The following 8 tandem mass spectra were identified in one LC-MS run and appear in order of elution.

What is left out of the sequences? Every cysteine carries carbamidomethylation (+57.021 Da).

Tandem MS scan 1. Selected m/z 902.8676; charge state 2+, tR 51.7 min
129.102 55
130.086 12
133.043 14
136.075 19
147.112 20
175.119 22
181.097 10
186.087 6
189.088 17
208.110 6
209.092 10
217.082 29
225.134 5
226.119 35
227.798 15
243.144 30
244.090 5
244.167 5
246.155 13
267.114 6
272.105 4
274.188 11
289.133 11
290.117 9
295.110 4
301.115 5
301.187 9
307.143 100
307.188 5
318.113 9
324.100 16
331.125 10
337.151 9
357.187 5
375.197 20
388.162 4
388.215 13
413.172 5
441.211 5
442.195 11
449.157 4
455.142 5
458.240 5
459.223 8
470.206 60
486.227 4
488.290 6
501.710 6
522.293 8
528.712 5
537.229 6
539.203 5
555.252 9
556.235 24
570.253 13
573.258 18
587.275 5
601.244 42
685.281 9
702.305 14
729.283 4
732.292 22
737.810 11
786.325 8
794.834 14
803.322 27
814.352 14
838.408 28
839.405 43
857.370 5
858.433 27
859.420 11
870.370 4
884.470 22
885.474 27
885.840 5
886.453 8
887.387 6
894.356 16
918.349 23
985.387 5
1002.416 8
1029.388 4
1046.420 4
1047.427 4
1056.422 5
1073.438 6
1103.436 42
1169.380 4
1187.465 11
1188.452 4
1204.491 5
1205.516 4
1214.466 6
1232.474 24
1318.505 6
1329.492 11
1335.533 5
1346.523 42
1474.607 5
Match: SENKNEGQDAMMYCK (0.99)
Modifications: only the fixed ones | Theoretical neutral mass: 1803.7226 Da
Assigned peaks:
307.143  y2
470.206  y3
129.102  y1-18
1103.436  y9
601.244  y4
1346.523  y11
243.144  NK internal
217.082  b2
803.322  y6
556.235  b5-17
1232.474  y10
918.349  y7
732.292  y5
147.112  y1
136.075  imm(Y)
573.258  b5
189.088  a2
894.356  precursor-17^2
324.100  YC internal
133.043  imm(C(cam))
794.834  y13^2
702.305  b6
130.086  y1-17
737.810  y12^2
442.195  b4-17
289.133  y2-18
1329.492  y11-17
1187.465  b11-17
331.125  b3
555.252  b5-18
290.117  y2-17
318.113  DAM internal
685.281  b6-17
786.325  y13-17^2
1002.416  b9
459.223  b4
887.387  b8
1318.505  b12-17
537.229  b10^2
501.710  b9^2
1073.438  b10
1214.466  y10-18
267.114  MY-28 internal
186.087  GQ internal
1474.607  y12
1056.422  b10-17
455.142  MYC internal
357.187  NKN internal
301.115  NEG internal
1335.533  b12
985.387  b9-17
1204.491  b11
441.211  b4-18
528.712  b10-17^2
1047.427  y8 iso1
295.110  MY internal
1029.388  y8-17
870.370  b8-17
486.227  ENKN internal
1046.420  y8
729.283  y12-17^2

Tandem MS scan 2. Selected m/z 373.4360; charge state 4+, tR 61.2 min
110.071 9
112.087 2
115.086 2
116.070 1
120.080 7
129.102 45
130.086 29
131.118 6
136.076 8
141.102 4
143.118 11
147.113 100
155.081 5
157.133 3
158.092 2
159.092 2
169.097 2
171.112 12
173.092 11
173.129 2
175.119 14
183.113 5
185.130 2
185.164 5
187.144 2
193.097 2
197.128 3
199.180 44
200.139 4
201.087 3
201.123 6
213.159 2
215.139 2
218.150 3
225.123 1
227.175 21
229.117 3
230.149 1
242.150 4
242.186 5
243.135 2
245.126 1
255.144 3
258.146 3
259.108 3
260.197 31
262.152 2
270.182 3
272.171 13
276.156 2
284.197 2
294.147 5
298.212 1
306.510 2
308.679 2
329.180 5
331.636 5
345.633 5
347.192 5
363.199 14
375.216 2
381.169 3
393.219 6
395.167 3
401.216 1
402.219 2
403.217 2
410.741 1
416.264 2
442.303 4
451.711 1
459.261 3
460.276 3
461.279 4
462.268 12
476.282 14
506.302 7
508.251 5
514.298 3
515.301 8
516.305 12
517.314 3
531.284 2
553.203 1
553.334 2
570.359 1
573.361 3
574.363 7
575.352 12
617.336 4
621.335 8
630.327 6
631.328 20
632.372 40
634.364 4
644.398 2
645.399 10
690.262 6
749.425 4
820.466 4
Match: DGHDQHVLELEAK (0.99)
Modifications: none | Theoretical neutral mass: 1489.7161 Da
Assigned peaks:
147.113  y1
129.102  y1-18
130.086  y1-17
110.071  imm(H)
690.262  b6
201.123  y2-17
329.180  y3-18
345.633  b6^2
347.192  y3
200.139  y2-18
218.150  y2
395.167  b7^2
460.276  y4
451.711  b8^2
553.203  b5
Probably co-isolated: AEPAKIDAFR, 3+, precursor 373.20. Ions: y1 175.119, b2 201.087, y4 508.251, y5 621.335, y6 749.425, y7 820.466

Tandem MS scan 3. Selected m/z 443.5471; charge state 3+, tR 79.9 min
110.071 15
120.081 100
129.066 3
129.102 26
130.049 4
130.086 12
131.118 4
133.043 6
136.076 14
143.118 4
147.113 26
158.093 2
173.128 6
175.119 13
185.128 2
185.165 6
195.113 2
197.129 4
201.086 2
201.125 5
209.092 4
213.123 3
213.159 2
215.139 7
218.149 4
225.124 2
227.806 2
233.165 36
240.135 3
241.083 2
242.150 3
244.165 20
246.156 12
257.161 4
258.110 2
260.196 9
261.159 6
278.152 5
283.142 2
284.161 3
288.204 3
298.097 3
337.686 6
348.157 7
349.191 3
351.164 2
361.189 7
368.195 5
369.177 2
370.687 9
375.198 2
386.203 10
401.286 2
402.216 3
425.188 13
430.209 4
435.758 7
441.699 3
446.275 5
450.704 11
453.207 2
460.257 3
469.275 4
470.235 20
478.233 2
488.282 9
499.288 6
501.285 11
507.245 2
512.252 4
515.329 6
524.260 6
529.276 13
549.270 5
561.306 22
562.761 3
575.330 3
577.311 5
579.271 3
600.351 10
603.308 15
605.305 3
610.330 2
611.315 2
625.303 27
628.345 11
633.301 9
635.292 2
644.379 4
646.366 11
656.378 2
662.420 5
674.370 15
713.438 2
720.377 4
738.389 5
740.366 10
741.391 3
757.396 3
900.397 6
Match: RPTDYFAEMAK (0.99)
Modifications: none | Theoretical neutral mass: 1327.6231 Da
Assigned peaks:
120.081  imm(F)
129.102  y1-18
147.113  y1
470.235  b4
136.076  imm(Y)
130.086  y1-17
633.301  b5
348.157  FAE internal
549.270  y5
201.125  y2-17
430.209  y7^2
218.149  y2
349.191  y3
605.305  a5
478.233  y4
453.207  b4-17
Probably co-isolated: KQELEEICHDLEAR, 4+, precursor 443.22. Ions: y1 175.119, y2 246.156, b2 257.161, y3 375.198, b3 386.203, y4 488.282, b4 499.288, y5 603.308, y6 740.366, y7 900.397

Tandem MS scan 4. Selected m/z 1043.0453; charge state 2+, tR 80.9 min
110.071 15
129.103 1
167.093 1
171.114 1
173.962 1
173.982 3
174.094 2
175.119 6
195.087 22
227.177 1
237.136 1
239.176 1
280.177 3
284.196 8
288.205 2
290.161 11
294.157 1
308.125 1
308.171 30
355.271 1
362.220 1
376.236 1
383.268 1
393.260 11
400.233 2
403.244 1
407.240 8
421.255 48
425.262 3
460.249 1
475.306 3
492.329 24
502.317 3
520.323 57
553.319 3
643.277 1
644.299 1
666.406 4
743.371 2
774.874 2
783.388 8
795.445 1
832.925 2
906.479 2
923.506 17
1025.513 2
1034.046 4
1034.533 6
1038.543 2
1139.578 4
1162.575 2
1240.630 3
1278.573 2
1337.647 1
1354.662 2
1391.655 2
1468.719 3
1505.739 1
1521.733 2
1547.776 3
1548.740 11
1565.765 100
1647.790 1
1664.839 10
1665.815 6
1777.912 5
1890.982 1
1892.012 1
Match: HGLLVPNNTTDQELQHIR (0.99)
Modifications: none | Theoretical neutral mass: 2084.0763 Da
Assigned peaks:
1565.765  y13
520.323  b5
421.255  b4
308.171  b3
492.329  a5
195.087  b2
923.506  y7
110.071  imm(H)
393.260  a4
290.161  b3-18
1548.740  y13-17
1664.839  y14
783.388  y13^2
284.196  GLL internal
1034.533  precursor-17^2
175.119  y1
1777.912  y15
1034.046  precursor-18^2
666.406  y5
1139.578  y9
425.262  y3
280.177  a3
502.317  b5-18
1240.630  y10
553.319  y4
1468.719  y12
1038.543  y8
1354.662  y11
906.479  y7-17
774.874  y13-17^2
1162.575  b11
832.925  y14^2
288.205  y2
403.244  b4-18
1337.647  y11-17
795.445  y6
383.268  GLLV internal
227.177  LL internal
171.114  GL internal
1890.982  y16
1647.790  y14-17
167.093  a2

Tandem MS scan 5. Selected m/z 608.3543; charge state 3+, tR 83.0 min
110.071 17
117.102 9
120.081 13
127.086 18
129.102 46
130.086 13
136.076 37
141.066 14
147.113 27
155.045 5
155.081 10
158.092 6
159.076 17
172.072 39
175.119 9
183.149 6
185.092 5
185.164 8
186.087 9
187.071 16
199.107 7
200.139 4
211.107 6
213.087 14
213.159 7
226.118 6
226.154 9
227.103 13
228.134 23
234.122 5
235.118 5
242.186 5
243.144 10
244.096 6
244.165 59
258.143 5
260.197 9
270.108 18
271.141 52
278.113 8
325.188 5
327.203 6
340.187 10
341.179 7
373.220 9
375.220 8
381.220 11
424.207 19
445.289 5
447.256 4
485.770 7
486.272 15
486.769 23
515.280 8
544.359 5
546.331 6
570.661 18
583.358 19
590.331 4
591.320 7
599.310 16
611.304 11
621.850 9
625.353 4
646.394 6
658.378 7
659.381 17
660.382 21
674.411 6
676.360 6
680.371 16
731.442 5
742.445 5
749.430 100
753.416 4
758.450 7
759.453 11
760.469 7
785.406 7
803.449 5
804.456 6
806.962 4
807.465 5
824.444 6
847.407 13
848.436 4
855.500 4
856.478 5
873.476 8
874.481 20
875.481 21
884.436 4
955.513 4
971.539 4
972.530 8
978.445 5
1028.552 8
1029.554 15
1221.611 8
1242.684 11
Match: LPELKPVDKESEVVLK (0.90)
Modifications: none | Theoretical neutral mass: 1822.0452 Da
Assigned peaks:
129.102  y1-18
147.113  y1
875.481  b8-17
570.661  y15^3
1029.554  y9-17
130.086  y1-17
1242.684  y11
340.187  b3
260.197  y2
621.850  y11^2
515.280  y9-17^2
1028.552  y9-18
760.469  b7-17
183.149  a2
674.411  y6
242.186  y2-18
803.449  y7
807.465  y14^2 iso1
742.445  y13^2
855.500  y15^2
806.962  y14^2

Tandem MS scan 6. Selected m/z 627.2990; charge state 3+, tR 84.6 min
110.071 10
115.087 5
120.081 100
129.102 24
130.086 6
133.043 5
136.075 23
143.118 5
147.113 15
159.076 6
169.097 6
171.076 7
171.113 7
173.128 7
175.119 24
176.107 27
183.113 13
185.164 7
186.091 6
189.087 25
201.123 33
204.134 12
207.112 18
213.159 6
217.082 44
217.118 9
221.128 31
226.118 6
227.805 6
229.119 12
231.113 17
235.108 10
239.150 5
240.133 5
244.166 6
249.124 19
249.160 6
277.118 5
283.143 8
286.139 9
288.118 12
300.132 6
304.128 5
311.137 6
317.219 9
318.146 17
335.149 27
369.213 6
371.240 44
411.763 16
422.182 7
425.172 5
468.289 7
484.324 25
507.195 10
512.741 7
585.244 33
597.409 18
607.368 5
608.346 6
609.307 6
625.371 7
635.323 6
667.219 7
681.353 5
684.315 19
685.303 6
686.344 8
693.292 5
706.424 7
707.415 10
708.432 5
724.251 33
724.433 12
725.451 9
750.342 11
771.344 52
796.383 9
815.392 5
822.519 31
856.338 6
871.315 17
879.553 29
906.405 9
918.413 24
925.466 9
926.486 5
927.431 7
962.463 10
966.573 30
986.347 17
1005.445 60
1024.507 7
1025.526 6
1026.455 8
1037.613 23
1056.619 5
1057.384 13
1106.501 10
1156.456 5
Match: QKPASLVVADFGCGDCR (0.99)
Modifications: only the fixed ones | Theoretical neutral mass: 1878.8717 Da
Assigned peaks:
120.081  b2-18^2
217.082  y3-17^2
724.251  y6
335.149  y2
175.119  y1
871.315  y7
986.347  y8
1057.384  y9
724.433  b7
507.195  y4
707.415  b7-17
286.139  VAD internal
706.424  b7-18
625.371  b6
667.219  y5
608.346  b6-17
369.213  PASL internal
169.097  b3-17^2
133.043  imm(C(cam))
239.150  b2-18
240.133  b2-17
1156.456  y10

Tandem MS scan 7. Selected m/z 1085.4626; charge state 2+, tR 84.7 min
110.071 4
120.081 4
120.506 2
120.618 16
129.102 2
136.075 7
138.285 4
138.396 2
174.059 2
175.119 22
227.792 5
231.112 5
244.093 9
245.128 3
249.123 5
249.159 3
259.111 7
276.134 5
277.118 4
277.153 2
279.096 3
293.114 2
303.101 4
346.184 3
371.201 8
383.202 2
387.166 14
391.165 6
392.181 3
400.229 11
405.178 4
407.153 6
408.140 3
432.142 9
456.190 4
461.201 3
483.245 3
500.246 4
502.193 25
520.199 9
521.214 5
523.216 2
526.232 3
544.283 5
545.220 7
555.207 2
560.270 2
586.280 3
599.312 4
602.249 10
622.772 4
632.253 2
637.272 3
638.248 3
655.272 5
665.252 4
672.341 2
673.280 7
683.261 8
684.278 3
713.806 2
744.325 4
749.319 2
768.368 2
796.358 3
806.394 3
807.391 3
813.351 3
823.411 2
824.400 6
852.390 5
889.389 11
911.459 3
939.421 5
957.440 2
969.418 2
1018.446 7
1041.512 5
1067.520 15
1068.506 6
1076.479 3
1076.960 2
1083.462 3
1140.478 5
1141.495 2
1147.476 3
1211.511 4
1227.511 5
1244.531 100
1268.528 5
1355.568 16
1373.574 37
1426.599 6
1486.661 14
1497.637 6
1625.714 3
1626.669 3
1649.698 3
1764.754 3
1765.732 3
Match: (ac)-MEELGAAASGAGGGGGGGEEHGGGR (0.99)
Modifications: acetylation on the N-terminus | Theoretical neutral mass: 2168.9141 Da
Assigned peaks:
175.119  y1
1355.568  y17
602.249  b5
244.093  GGE internal
432.142  b3
673.280  b6
545.220  b4
1426.599  y18
1497.637  y19
1140.478  y14
1268.528  y16
655.272  b6-18
303.101  b2
110.071  imm(H)
744.325  b7
1211.511  y15
346.184  y4
483.245  y5
1076.479  precursor-18^2
1625.714  y21
813.351  y21^2
1083.462  y13
713.806  y18^2
1076.960  precursor-17^2
749.319  y19^2
969.418  y11
174.059  b1

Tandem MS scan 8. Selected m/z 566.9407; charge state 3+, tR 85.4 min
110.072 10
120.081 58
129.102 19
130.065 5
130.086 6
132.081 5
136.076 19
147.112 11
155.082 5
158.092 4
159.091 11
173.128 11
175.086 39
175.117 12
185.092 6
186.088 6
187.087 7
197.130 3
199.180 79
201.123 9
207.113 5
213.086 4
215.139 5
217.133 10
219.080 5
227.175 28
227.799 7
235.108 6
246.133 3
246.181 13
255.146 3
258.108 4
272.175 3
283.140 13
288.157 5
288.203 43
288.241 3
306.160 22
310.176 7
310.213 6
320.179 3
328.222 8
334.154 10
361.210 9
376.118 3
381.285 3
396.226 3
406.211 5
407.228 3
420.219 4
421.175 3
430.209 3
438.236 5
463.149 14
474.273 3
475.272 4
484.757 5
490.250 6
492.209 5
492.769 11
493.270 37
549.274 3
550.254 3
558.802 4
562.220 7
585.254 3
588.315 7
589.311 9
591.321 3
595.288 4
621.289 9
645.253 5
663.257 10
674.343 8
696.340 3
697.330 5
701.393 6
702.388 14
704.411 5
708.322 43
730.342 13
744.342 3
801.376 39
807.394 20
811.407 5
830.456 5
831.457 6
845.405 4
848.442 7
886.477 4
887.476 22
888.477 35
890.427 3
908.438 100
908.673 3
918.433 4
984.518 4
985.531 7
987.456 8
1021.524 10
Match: DPNALFETHGAEEIR (0.90)
Modifications: none | Theoretical neutral mass: 1697.8009 Da
Assigned peaks:
120.081  imm(F)
288.203  y2
175.117  y1
110.072  imm(H)
674.343  y6
185.092  a2
406.211  y7^2
811.407  y7
213.086  b2
158.092  y1-17
Probably co-isolated: IITVSMEDVK, 2+, precursor 567.81. Ions: y1 147.112, b2 227.175, y2 246.181, b3 328.222, y3 361.210, y4 490.250, y5 621.289, y6 708.322, y7 807.394, y8 908.438, y9 1021.524

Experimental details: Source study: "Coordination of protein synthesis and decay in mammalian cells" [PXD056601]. Sampled organism(s): Mus musculus. Protein digestion was performed with trypsin. Precursors were fragmented using HCD; instrument: Orbitrap Exploris 480.